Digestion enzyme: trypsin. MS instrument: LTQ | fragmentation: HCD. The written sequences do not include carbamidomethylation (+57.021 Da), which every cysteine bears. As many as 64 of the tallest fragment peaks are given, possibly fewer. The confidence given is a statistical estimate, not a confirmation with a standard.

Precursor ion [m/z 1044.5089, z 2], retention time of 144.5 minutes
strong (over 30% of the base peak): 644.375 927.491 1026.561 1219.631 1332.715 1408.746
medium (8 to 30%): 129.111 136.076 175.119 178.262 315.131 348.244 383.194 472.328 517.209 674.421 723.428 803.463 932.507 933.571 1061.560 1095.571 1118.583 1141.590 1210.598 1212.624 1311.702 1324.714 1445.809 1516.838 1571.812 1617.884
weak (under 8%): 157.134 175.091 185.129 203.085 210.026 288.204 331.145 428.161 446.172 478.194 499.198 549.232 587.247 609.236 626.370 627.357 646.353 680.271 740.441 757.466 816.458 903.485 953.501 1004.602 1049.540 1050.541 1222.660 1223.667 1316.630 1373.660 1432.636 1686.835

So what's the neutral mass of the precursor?
The value is 2087.003 Da, the product of (m/z − 1.00728) and 2.

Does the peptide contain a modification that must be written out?
Negative.

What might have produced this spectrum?
AMAGADYPVADVPADGDALIR
Assignment confidence: 99%

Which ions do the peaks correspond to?
Imm-Y: 136.08
a2: 175.09
y1: 175.12
b2: 203.09
y2: 288.20
int AGAD: 315.13
b4: 331.15
int PVAD: 383.19
y4: 472.33
b6-H2O: 499.20
b6: 517.21
y6-H2O: 626.37
y6: 644.38
b7: 680.27
y9: 927.49
y10: 1026.56
y11: 1141.59
y12: 1212.62
y13: 1311.70
y14: 1408.75
y15: 1571.81
y16: 1686.84
Probably co-isolated: LAAGFDVNHSETSSNDNYDYEETSVVLR (3+, m/z 1044.81): b2 185.13, y6 674.42, y7 803.46, y8 932.51, y9 1095.57, y10 1210.60, y11 1373.66